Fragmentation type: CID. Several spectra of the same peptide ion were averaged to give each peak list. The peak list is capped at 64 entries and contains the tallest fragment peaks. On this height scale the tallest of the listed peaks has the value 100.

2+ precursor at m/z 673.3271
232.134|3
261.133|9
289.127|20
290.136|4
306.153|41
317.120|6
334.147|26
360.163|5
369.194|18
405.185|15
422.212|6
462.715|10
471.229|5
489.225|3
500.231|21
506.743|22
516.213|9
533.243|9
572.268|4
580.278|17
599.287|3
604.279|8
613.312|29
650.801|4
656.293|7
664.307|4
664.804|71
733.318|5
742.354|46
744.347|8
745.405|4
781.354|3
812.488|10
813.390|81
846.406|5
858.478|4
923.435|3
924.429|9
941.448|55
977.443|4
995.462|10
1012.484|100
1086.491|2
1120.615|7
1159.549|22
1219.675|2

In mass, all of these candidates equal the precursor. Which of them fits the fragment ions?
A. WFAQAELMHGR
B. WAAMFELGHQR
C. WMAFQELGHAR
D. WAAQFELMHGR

Answer: A
Matches among the b and y ions: 19 for A, 2 for B, 3 for C and 11 for D.

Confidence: confident, 99%
Fragment ions: 232.134 y2, 306.153 a2, 334.147 b2, 369.194 y3, 405.185 b3, 462.715 y8-17^2, 471.229 y8^2, 500.231 y4, 506.743 y9^2, 516.213 b4-17, 533.243 b4, 580.278 y10^2, 604.279 b5, 613.312 y5, 664.307 parent-18^2, 664.804 parent-17^2, 733.318 b6, 742.354 y6, 813.390 y7, 846.406 b7, 923.435 y8-18, 924.429 y8-17, 941.448 y8, 977.443 b8, 995.462 y9-17, 1012.484 y9, 1159.549 y10